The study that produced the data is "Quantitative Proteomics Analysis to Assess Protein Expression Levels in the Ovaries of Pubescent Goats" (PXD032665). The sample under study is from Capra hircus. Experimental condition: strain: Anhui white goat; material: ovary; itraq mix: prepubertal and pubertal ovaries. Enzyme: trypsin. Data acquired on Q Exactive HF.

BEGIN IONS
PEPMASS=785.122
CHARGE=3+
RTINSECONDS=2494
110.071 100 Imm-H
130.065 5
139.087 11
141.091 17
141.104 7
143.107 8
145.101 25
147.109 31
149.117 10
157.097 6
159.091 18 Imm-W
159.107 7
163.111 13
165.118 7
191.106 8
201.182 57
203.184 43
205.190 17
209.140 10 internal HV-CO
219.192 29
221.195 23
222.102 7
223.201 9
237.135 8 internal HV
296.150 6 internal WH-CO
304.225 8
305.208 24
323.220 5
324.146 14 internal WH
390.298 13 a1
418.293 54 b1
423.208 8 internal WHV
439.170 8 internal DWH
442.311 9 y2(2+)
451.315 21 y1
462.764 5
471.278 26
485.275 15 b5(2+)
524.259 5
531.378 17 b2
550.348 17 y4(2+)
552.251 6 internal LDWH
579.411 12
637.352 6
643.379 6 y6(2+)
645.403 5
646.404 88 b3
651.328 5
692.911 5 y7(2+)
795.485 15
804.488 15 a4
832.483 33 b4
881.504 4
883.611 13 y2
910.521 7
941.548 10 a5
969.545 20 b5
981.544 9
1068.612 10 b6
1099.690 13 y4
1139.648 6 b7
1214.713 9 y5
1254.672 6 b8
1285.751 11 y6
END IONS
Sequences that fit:
1) [iTRAQ8plex]-ILDWHVAN[Deamidated]TDK[iTRAQ8plex]K[iTRAQ8plex] (high)
Modified residues: an iTRAQ 8-plex tag on the N-terminus, deamidation on N8, an iTRAQ 8-plex tag on K11 and an iTRAQ 8-plex tag on K12 | Matched intensity: 54% | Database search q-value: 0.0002 | Order not shown by the fragments: T9-D10